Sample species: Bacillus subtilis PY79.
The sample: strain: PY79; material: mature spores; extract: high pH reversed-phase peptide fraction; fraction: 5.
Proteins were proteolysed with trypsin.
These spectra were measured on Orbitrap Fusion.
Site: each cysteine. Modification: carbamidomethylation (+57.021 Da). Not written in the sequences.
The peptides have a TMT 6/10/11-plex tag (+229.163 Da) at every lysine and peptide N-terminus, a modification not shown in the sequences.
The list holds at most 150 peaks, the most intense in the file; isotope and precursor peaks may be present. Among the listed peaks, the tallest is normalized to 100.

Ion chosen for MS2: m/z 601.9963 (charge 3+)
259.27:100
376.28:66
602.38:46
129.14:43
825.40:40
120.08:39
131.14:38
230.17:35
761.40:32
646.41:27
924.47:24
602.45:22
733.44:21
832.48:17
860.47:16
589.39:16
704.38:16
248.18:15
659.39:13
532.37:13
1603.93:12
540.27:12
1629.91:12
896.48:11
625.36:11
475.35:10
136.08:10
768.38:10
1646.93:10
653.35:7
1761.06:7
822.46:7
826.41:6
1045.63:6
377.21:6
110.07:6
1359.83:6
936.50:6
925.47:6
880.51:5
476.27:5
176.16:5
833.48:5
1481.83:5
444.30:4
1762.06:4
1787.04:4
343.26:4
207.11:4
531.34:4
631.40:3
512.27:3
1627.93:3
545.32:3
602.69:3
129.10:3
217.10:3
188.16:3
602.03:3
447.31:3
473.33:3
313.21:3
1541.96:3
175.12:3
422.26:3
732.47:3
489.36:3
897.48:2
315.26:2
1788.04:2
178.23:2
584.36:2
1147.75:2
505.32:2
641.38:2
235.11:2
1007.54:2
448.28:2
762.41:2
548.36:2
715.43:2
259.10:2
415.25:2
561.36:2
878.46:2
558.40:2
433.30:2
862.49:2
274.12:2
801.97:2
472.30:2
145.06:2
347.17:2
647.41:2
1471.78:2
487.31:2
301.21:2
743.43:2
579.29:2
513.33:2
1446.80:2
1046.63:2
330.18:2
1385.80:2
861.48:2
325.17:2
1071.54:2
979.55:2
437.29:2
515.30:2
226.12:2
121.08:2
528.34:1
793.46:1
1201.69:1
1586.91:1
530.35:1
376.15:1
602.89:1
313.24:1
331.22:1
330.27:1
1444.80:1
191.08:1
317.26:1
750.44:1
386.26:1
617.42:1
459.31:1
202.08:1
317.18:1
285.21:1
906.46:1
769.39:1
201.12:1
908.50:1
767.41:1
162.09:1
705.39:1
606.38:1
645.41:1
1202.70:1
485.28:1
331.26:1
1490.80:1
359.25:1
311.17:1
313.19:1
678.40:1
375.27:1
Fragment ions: 120.08 [immonium F], 121.08 [immonium F 13C], 129.14 [reporter], 131.14 [reporter], 136.08 [immonium Y], 145.06 [internal SG], 202.08 [internal SGG], 207.11 [internal FS-CO], 217.10 [internal FS-H2O], 230.17 [tag ion], 235.11 [internal FS], 259.10 [internal SGGG], 359.25 [y1-NH3], 376.28 [y1], 377.21 [b1], 475.35 [y2], 476.27 [b2-CH4SO], 512.27 [a2], 532.37 [y3], 540.27 [b2], 589.39 [y4], 625.36 [a3], 646.41 [y5], 647.41 [y5 13C], 653.35 [b3], 704.38 [b4-CH4SO], 705.39 [b4-CH4SO 13C], 715.43 [y6-H2O], 733.44 [y6], 761.40 [b5-CH4SO], 762.41 [b5-CH4SO 13C], 768.38 [b4], 769.39 [b4 13C], 825.40 [b5], 826.41 [b5 13C], 860.47 [b6-CH4SO], 861.48 [b6-CH4SO 13C], 880.51 [y7], 896.48 [a6], 897.48 [a6 13C], 906.46 [b6-H2O], 924.47 [b6], 925.47 [b6 13C], 1007.54 [b7-CH4SO], 1071.54 [b7]
Likeliest peptide: M[Oxidation]YIDGVFSGGGVK
Match probability: 99%
Mods: oxidation on M1
Theoretical neutral mass: 1802.9643 Da
Intensity explained: 55%
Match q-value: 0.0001
Protein: Uncharacterized protein YqhO (yqhO, P54513)
Species: Bacillus subtilis
Neutral mass: 1802.967 Da
Order not fixed by the main ion series: none